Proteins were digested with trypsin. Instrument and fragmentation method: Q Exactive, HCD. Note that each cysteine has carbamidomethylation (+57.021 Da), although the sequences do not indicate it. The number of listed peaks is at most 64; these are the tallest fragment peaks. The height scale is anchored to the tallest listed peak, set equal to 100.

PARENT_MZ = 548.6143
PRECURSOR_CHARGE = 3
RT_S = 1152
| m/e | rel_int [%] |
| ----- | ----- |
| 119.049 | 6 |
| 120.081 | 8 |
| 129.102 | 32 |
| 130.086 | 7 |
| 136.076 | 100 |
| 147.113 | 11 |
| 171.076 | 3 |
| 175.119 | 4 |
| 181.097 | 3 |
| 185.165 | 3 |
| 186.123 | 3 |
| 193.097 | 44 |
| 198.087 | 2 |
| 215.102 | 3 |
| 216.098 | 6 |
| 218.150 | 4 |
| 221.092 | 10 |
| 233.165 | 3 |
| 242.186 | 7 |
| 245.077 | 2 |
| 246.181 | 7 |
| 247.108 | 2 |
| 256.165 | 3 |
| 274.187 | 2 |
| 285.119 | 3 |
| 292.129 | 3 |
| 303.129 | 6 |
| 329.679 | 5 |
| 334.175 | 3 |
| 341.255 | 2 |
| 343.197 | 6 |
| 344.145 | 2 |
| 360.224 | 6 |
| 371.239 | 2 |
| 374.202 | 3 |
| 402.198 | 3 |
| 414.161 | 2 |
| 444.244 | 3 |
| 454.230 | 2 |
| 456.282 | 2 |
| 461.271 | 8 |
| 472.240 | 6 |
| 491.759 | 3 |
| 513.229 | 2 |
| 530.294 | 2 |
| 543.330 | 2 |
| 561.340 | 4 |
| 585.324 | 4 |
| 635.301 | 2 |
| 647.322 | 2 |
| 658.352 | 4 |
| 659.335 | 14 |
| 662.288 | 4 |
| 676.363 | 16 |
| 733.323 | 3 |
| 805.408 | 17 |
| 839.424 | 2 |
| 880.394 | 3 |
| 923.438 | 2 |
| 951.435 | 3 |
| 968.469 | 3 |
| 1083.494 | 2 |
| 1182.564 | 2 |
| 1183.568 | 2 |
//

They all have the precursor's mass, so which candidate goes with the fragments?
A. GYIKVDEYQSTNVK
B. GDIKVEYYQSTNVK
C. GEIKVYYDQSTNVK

The answer is A, GYIKVDEYQSTNVK. How many b and y ions does each candidate match? 14 for A, 9 for B and 7 for C.

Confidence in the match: confident
Fragment matches: y1-H2O = 129.10, y1-NH3 = 130.09, imm. Y = 136.08, y1 = 147.11, a2 = 193.10, int(QS-H2O) = 198.09, int(VD) = 215.10, int(QS) = 216.10, b2 = 221.09, int(IK) = 242.19, int(DE) = 245.08, y2 = 246.18, int(STN-H2O) = 285.12, int(YQ) = 292.13, int(STN) = 303.13, b6-H2O^2+ = 329.68, b3 = 334.18, int(IKV) = 341.26, y3-NH3 = 343.20, int(VDE) = 344.15, y3 = 360.22, int(STNV) = 402.20, y4-NH3 = 444.24, int(IKVD) = 456.28, y4 = 461.27, int(KVDE) = 472.24, y5-H2O = 530.29, b5-H2O = 543.33, b5 = 561.34, y11-NH3^2+ = 647.32, b6-H2O = 658.35, b6-NH3 = 659.34, b6 = 676.36, b7 = 805.41, y7 = 839.42, b8 = 968.47, y9 = 1083.49, y10 = 1182.56, b10 = 1183.57